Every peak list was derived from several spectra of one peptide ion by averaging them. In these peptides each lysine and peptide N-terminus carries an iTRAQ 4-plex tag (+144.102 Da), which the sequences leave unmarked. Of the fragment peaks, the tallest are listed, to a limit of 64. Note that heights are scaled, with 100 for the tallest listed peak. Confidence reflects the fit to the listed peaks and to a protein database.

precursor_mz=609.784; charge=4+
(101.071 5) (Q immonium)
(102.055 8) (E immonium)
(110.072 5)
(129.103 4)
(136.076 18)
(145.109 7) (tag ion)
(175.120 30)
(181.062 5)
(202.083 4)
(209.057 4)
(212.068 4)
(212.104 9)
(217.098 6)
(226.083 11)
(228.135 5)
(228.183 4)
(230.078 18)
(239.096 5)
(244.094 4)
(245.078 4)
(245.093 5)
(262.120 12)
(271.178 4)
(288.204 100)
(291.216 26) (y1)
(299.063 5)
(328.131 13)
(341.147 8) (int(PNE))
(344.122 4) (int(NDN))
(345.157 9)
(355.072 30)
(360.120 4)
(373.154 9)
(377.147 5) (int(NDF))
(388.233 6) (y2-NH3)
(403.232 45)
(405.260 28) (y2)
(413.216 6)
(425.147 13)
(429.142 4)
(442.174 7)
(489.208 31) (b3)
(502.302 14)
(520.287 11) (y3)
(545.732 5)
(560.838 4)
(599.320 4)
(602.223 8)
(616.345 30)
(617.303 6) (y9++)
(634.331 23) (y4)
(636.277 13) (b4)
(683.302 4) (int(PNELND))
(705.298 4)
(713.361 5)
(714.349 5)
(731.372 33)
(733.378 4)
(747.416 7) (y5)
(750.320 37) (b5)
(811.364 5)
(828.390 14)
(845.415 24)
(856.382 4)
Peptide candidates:
* DNDFNPNELNDEQINDNK - secure
PTMs: only the fixed ones
Molecular formula: C95[13C]6H154N28[15N]2O40
Calculated mass: 2435.1081 Da
Bond coverage: 9 of 17

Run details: The sample material stems from Plasmodium falciparum. Fragmentation type: HCD.